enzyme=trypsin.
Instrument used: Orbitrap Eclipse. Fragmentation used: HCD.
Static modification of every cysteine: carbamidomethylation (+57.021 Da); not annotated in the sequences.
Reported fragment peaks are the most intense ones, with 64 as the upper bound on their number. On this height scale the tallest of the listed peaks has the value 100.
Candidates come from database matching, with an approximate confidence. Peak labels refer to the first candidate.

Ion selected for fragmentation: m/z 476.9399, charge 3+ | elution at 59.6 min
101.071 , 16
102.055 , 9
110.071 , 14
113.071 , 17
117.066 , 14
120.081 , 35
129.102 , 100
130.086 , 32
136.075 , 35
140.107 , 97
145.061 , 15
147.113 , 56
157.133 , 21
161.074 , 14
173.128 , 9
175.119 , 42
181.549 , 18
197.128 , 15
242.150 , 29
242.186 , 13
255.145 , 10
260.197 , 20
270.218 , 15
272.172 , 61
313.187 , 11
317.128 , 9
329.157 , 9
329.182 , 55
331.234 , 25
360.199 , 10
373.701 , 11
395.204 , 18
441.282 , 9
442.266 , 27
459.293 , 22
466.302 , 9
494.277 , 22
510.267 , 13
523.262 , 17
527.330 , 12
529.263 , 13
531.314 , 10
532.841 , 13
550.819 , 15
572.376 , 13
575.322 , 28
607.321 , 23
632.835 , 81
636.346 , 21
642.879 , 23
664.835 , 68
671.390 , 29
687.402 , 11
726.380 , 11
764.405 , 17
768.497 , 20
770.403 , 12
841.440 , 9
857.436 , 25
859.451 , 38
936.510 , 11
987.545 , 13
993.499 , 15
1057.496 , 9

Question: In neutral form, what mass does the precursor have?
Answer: It comes to 1427.798 Da, via (m/z − 1.00728) × 3.

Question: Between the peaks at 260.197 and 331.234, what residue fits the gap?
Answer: Delta = 71.037; match: alanine (A) (residue mass 71.037).

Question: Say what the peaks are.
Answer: 101.071 (imm. Q); 117.066 (a2); 129.102 (y1-H2O); 130.086 (y1-NH3); 145.061 (b2); 147.113 (y1); 242.186 (y2-H2O); 260.197 (y2); 313.187 (int LQA); 329.182 (b3); 331.234 (y3); 441.282 (y4-H2O); 442.266 (b4); 459.293 (y4); 494.277 (y9^2); 550.819 (y10^2); 572.376 (y5); 642.879 (y11^2); 671.390 (y12^2); 687.402 (y6); 841.440 (y8-H2O); 857.436 (b8); 859.451 (y8); 987.545 (y9)

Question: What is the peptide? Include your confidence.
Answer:
1. SGK[+56.0262]LKGDDLQAIK (confidence 90%)